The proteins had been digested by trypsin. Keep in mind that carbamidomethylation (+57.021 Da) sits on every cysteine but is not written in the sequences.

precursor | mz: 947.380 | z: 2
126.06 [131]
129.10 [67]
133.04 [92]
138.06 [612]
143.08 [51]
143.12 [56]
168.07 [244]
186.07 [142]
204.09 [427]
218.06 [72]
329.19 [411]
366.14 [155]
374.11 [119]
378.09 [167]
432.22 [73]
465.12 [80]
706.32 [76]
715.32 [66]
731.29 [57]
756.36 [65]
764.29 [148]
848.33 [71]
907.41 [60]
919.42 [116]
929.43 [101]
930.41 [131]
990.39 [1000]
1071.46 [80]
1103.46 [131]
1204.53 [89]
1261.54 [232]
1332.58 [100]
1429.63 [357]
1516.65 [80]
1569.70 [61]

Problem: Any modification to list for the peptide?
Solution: None to report.

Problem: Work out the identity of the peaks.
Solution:
y4: 432.22
y7 +GCD: 764.29
y9 +PE: 990.39
y10 +L: 1103.46
y11 +T: 1204.53
y12 +G: 1261.54
y13 +A: 1332.58
y14 +P: 1429.63
y14++: 715.32
y15 +S: 1516.65
b2 +CG: 218.06
b3 +C: 378.09
b4 +S: 465.12
y14-H2O++: 706.32
a1: 133.04

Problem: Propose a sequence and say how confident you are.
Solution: CGCSPAGTLPEGCDEAGR, 99%

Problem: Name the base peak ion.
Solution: Ion: y9. m/z: 990.39. Corresponds to the last 9 residues (PEGCDEAGR), charge 1+.

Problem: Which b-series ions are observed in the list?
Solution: b2, b3 and b4.